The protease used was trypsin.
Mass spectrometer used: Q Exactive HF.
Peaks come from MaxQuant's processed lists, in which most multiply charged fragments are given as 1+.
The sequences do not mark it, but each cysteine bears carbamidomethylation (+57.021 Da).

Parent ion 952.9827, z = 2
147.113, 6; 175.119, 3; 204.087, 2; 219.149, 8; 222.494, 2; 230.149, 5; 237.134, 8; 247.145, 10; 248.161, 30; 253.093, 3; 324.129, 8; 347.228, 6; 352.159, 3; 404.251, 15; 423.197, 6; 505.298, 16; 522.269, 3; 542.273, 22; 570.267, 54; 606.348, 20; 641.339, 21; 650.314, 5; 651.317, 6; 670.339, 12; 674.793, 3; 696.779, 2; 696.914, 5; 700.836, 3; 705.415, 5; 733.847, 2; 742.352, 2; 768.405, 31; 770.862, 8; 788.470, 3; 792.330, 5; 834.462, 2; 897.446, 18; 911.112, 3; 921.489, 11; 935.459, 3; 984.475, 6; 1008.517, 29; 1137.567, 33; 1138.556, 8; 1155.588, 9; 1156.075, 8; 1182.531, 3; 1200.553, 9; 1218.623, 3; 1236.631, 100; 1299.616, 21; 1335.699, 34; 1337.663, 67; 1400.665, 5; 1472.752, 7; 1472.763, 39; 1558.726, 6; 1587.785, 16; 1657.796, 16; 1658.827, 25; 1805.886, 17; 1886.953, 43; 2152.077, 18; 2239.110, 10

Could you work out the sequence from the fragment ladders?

A neutral mass of 1903.951 Da follows from the precursor at m/z 952.9827 with charge 2+.

The y ions, taken from the C-terminus, build up from water plus a proton (19.018):
y1 147.113: +128.095 = K
y2 248.161: +101.048 = T
y3 347.228: +99.067 = V
y4 404.251: +57.023 = G
y5 505.298: +101.047 = T
y6 606.348: +101.050 = T
y7 705.415: +99.067 = V
y8 834.462: +129.047 = E
y9 921.489: +87.027 = S
y10 1008.517: +87.028 = S
y11 1137.567: +129.050 = E
y12 1236.631: +99.064 = V
y13 1335.699: +99.068 = V
y14 1472.763: +137.064 = H
y15 1587.785: +115.022 = D
y16 1658.827: +71.042 = A
y17 1805.886: +147.059 = F
MH+ minus the last y ion: 99.07 = V

b series, read from the N-terminus, beginning at a proton (1.007):
b2 247.145: +246.138 = a mass that would fit F + V
b? 570.267: +323.122 = a mass that would fit H + W
b? 768.405: +198.138 = maybe V + V
b? 897.446: +129.041 = E
b? 984.475: +87.029 = S
b? 1200.553: +216.078 = a mass that would fit D + T, or E + S
b? 1299.616: +99.063 = V
b? 1400.665: +101.049 = T
b? 1558.726: +158.061 = a mass that would fit A + S, or G + T
b? 1657.796: +99.070 = V
Gap between the last b ion and the whole peptide (MH+, less water): 229.15 = a mass that would fit K + T

Match = VFADHVVESSEVTTGVTK, mass (calc.) = 1903.953 Da.

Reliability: 0.99
Labelled peaks:
147.11 → y1
219.15 → a2
230.15 → y2-H2O
237.13 → internal HV
247.15 → b2
248.16 → y2
253.09 → internal DH
324.13 → internal ADH
347.23 → y3
352.16 → internal DHV
404.25 → y4
423.20 → internal ADHV
505.30 → y5
542.27 → a5
570.27 → b5
606.35 → y6
650.31 → b12 2+
651.32 → b6-H2O
700.84 → b13 2+
705.42 → y7
742.35 → b14-H2O 2+
768.41 → b7
770.86 → b15-H2O 2+
834.46 → y8
897.45 → b8
921.49 → y9
984.48 → b9
1008.52 → y10
1137.57 → y11
1182.53 → b11-H2O
1200.55 → b11
1218.62 → y12-H2O
1236.63 → y12
1299.62 → b12
1335.70 → y13
1400.67 → b13
1472.76 → y14
1558.73 → b15
1587.79 → y15
1657.80 → b16
1658.83 → y16
1805.89 → y17